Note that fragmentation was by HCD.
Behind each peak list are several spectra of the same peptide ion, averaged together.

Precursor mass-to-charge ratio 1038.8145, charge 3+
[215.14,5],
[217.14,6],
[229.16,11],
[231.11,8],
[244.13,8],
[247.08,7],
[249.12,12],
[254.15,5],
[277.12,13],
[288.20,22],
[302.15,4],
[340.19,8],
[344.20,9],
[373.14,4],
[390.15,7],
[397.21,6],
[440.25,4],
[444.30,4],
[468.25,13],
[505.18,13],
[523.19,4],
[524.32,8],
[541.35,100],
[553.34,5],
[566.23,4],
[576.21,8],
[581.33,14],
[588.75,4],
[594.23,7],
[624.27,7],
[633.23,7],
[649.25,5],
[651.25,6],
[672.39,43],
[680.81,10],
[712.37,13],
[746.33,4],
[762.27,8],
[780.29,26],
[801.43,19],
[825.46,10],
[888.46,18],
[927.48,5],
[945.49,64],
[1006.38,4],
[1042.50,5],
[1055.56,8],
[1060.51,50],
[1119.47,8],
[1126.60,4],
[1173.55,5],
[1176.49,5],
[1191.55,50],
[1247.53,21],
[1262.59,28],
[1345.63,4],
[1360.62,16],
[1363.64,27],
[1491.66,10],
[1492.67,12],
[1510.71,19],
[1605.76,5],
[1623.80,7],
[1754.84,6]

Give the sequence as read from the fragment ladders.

The precursor appears at m/z 1038.8145 with charge 3+; its neutral mass is 3113.422 Da.

Series: y; read from: C-terminus; start: water plus a proton (19.018):
y2 288.20: +269.18 = a gap that could be L/I + R
y(n) 444.30: +156.10 = a gap that could be R, or G + V
y(n) 541.35: +97.05 = P
y(n) 672.39: +131.04 = M
y(n) 801.43: +129.04 = E
y(n) 888.46: +87.03 = S
y(n) 945.49: +57.03 = G
y(n) 1060.51: +115.02 = D
y(n) 1191.55: +131.04 = M
y(n) 1262.59: +71.04 = A
y(n) 1363.64: +101.05 = T
y(n) 1510.71: +147.07 = F
y(n) 1623.80: +113.09 = L/I
y(n) 1754.84: +131.04 = M
Whole peptide (MH+) minus the last y ion: 1359.59 = residues left unassigned

Starting from a proton (1.007), the b series reads from the N-terminus:
b2 277.12: +276.11 = a gap that could be E + F
b4 523.19: +246.07 = a gap that could be D + M
b5 594.23: +71.04 = A
b6 651.25: +57.02 = G
b7 780.29: +129.04 = E
b9 1006.38: +226.09 = a gap that could be E + P
b10 1119.47: +113.09 = L/I
b11 1176.49: +57.02 = G
b12 1247.53: +71.04 = A
b13 1360.62: +113.09 = L/I
b14 1491.66: +131.04 = M

So far the sequence reads <276.11><246.07>AGE<226.09>LGALMLFTAMDGSEMP<156.10><269.18>, with masses in place of the unread parts. Leu and Ile weigh the same, so both are written L.

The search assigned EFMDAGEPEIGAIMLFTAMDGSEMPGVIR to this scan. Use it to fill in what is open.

- EF: calculated 276.111, observed 276.11
- MD: calculated 246.067, observed 246.07
- PE: calculated 226.095, observed 226.09
- GV: calculated 156.090, observed 156.10
- IR: calculated 269.185, observed 269.18
Calculated mass 3113.422 Da; observed 3113.422 Da.

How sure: 99%
Peaks accounted for: 247.08 int MD, 249.12 a2+, 254.15 int PGV, 277.12 b2+, 288.20 y2+, 340.19 int PEI, 373.14 int DAGE, 390.15 b3-H2O+, 397.21 int PEIG, 444.30 y4+, 468.25 int PEIGA, 505.18 b4-H2O+, 523.19 b4+, 524.32 y5-NH3+, 541.35 y5+, 566.23 a5+, 576.21 b5-H2O+, 581.33 int PEIGAI, 594.23 b5+, 633.23 b6-H2O+, 651.25 b6+, 672.39 y6+, 762.27 b7-H2O+, 780.29 b7+, 801.43 y7+, 888.46 y8+, 927.48 y9-H2O+, 945.49 y9+, 1006.38 b9+, 1042.50 y10-H2O+, 1060.51 y10+, 1119.47 b10+, 1173.55 y11-H2O+, 1176.49 b11+, 1191.55 y11+, 1247.53 b12+, 1262.59 y12+, 1345.63 y13-H2O+, 1360.62 b13+, 1363.64 y13+, 1491.66 b14+, 1492.67 b14+ 13C, 1510.71 y14+, 1623.80 y15+, 1754.84 y16+